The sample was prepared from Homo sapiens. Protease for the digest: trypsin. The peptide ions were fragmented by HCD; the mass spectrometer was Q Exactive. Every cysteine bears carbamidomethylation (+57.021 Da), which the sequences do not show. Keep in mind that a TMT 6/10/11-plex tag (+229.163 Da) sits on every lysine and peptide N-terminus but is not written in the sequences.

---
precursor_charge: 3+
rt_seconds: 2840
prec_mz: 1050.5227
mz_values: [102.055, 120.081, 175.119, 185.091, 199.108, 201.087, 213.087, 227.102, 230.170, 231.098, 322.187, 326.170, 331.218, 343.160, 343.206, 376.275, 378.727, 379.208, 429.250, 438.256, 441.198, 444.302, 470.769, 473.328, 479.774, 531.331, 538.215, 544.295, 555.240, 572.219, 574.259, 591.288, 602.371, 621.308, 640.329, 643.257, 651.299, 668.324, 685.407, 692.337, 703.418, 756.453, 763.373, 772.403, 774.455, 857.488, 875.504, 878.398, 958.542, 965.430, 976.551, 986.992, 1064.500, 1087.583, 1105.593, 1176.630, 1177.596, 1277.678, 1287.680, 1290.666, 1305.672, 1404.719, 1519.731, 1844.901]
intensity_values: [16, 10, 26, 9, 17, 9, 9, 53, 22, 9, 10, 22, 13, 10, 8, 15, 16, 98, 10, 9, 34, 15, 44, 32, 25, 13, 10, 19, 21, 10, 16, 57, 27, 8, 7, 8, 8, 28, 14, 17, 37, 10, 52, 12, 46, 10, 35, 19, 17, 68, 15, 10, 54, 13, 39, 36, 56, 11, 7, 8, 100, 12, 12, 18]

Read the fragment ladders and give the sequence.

The precursor m/z of 1050.5227 at charge 3+ translates to a neutral mass of 3148.546 Da.

The y-ion series, read from the C-terminus, with a start of 19.018 (water plus a proton):
y1 175.119: +156.101 = R
y2 322.187: +147.068 = F
y3 379.208: +57.021 = G
y5 591.288: +212.080 = a gap that may be D + P (this step gives no order)
y6 692.337: +101.049 = T
y7 763.373: +71.036 = A
y8 878.398: +115.025 = D
y9 965.430: +87.032 = S
y10 1064.500: +99.070 = V
y12 1290.666: +226.166 = possibly L/I + L/I
y13 1404.719: +114.053 = N
y14 1519.731: +115.012 = D
y ion 1844.901: +325.170 = a gap of unknown composition
From the last y ion to the intact peptide (MH+): 1304.65 = a gap of unknown composition

From the N-terminus, the b series, with one proton (1.007) as its origin:
b1 331.218: +330.211 = T with the terminal +229.16
b2 444.302: +113.084 = L/I
b3 531.331: +87.029 = S
b4 602.371: +71.040 = A
b5 703.418: +101.047 = T
b6 774.455: +71.037 = A
b7 875.504: +101.049 = T
b8 976.551: +101.047 = T
b9 1105.593: +129.042 = E
b10 1176.630: +71.037 = A
b11 1305.672: +129.042 = E

Sequence with mass gaps: TLSATATTEAE<gap 325.170>DN<gap 226.166>VSDAT<gap 212.080>GFR. I and L are not distinguished.

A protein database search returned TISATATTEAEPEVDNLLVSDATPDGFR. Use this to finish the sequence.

325.170: PEV, 325.164 by calculation
226.166: LL, 226.168 by calculation
212.080: PD, 212.080 by calculation
Its calculated mass is 3148.561 Da, and the precursor gives 3148.546.

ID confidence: fairly confident
Ion assignments: 102.055 -> immonium E, 120.081 -> immonium F, 175.119 -> y1, 185.091 -> int(PD-CO), 199.108 -> int(TP), 201.087 -> int(EA), 213.087 -> int(PD), 227.102 -> int(EP), 230.170 -> intact tag, 231.098 -> int(TE), 322.187 -> y2, 326.170 -> int(PEV), 331.218 -> b1, 343.160 -> int(DNL), 379.208 -> y3, 441.198 -> int(PEVD), 444.302 -> b2, 531.331 -> b3, 555.240 -> int(PEVDN), 574.259 -> y5-NH3, 591.288 -> y5, 602.371 -> b4, 668.324 -> int(PEVDNL), 685.407 -> b5-H2O, 692.337 -> y6, 703.418 -> b5, 763.373 -> y7, 774.455 -> b6, 857.488 -> b7-H2O, 875.504 -> b7, 878.398 -> y8, 958.542 -> b8-H2O, 965.430 -> y9, 976.551 -> b8, 1064.500 -> y10, 1087.583 -> b9-H2O, 1105.593 -> b9, 1176.630 -> b10, 1277.678 -> a11, 1290.666 -> y12, 1305.672 -> b11, 1404.719 -> y13, 1519.731 -> y14, 1844.901 -> y17